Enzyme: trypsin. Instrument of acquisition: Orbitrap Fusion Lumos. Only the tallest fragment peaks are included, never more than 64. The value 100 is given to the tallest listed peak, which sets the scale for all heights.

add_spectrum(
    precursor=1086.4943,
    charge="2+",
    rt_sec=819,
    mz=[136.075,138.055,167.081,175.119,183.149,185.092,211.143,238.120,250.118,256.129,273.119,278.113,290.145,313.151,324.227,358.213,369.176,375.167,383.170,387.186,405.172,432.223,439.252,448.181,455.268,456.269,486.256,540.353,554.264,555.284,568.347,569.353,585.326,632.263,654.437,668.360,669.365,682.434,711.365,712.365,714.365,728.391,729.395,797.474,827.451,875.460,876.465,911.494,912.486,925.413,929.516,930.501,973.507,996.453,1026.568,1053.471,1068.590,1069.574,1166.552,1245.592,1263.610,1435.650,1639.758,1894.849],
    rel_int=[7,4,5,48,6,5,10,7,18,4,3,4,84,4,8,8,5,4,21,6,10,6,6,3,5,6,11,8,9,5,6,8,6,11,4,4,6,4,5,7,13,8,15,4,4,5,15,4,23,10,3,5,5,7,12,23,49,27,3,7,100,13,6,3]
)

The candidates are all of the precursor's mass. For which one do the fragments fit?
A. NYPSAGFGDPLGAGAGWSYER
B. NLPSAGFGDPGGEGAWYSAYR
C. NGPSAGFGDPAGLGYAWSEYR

NYPSAGFGDPLGAGAGWSYER, choice A. Matched b and y ions per candidate: 12 for A, 1 for B and 2 for C.

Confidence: 99%
Ion assignments: 175.119: y_1, 554.264: y_4, 925.413: y_8, 996.453: y_9, 1053.471: y_10, 1166.552: y_11, 1263.610: y_12, 1435.650: y_14, 1639.758: y_16, 1894.849: y_19, 278.113: b_2, 375.167: b_3, 1245.592: y_12-H2O, 250.118: a_2, 238.120: internal PSA-H2O, 256.129: internal PSA, 313.151: internal PSAG, 136.075: imm(Y)